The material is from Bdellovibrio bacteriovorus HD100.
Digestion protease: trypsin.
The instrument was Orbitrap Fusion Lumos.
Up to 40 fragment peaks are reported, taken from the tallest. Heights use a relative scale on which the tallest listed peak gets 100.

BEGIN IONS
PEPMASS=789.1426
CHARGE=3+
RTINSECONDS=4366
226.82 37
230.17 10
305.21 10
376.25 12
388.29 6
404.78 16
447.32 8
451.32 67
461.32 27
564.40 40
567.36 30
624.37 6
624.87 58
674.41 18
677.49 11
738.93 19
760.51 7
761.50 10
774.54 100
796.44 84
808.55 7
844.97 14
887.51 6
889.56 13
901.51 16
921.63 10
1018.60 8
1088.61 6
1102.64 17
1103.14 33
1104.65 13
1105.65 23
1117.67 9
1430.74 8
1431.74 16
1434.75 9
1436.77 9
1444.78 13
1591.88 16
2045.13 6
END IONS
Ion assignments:
- y1 +K[TMTpro], 451.32
- y2 +I, 564.40
- y3 +L, 677.49
- y4 +P, 774.54
- y5 +D, 889.56
- y6 +E, 1018.60
- y7 +V, 1117.67
- y10 +PDD, 1444.78
- b1 +[TMTpro]-A, 376.25
- b2 +K[TMTpro], 808.55
- b2²⁺, 404.78
- b3 +L, 921.63
- b3²⁺, 461.32
- b5²⁺ +PD, 567.36
- b6²⁺ +D, 624.87
- b7²⁺ +V, 674.41
- b8²⁺ +E, 738.93
- b9 +D, 1591.88
- b9²⁺, 796.44
- b10²⁺ +P, 844.97
- b11²⁺ +L, 901.51
- tag ion, 305.21
Assignment: [TMTpro]-AK[TMTpro]LPDDVEDPLIK[TMTpro] (very strong)
PTMs: a TMTpro tag on the N-terminus, a TMTpro tag on K2 and a TMTpro tag on K13 | Formula: C89[13C]21H184N18[15N]6O31 | Calculated monoisotopic mass: 2364.4086 Da | Precursor error: -1.1 ppm | Backbone bonds with an ion: 11 of 12 | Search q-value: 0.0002 | Species: Bdellovibrio bacteriovorus